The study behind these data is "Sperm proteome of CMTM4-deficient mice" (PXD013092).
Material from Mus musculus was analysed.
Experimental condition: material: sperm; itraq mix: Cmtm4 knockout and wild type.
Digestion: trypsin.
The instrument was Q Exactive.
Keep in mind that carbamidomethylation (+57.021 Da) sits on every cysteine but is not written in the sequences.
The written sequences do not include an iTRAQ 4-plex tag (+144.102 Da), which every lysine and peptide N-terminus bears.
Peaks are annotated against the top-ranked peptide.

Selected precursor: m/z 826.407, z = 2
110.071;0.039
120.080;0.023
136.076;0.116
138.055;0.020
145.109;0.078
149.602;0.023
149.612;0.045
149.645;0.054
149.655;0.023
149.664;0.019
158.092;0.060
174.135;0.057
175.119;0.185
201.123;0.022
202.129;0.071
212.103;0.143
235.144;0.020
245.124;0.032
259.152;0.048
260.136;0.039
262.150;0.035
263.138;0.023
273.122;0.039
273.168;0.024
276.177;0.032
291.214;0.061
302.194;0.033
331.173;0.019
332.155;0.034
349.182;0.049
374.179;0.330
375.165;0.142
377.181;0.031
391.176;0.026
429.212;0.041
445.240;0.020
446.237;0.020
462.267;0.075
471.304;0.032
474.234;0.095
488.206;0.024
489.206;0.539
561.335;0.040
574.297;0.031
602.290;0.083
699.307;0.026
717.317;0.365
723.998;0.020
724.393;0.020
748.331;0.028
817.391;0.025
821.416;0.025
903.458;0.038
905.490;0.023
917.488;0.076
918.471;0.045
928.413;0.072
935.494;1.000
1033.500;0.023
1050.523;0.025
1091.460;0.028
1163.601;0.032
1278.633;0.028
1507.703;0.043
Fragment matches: 175.119 (y(1) +R), 262.150 (y(2) +S), 349.182 (y(3) +S), 462.267 (y(4) +L), 561.335 (y(5) +V), 724.393 (y(6) +Y), 935.494 (y(8) +PN), 1050.523 (y(9) +D), 1163.601 (y(10) +L), 1278.633 (y(11) +D), 202.129 (b(1) +G), 259.152 (b(2) +G), 374.179 (b(3) +D), 489.206 (b(4) +D), 602.290 (b(5) +L), 717.317 (b(6) +D), 928.413 (b(8) +PN), 158.092 (y(1)-NH3), 245.124 (y(2)-NH3), 331.173 (y(3)-H2O), 332.155 (y(3)-NH3), 445.240 (y(4)-NH3), 821.416 (y(7)-NH3), 917.488 (y(8)-H2O), 918.471 (y(8)-NH3), 1033.500 (y(9)-NH3), 699.307 (b(6)-H2O), 174.135 (a(1)), 574.297 (a(5)), 201.123 (internal LS), 212.103 (internal PN), 235.144 (internal YV-CO), 263.138 (internal YV), 375.165 (internal PNY), 377.181 (internal NYV), 474.234 (internal PNYV), 136.076 (imm(Y)), 145.109 (tag ion)
Leading candidate: GGDDLDPNYVLSSR, very high
Formula: C67[13C]3H110N19[15N]O26
Calculated mass: 1650.7971 Da
Intensity explained: 83%
Bond coverage: 12 of 13
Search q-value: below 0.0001
Neutral mass: 1650.799 Da
Stretches of unproven order: P7-N8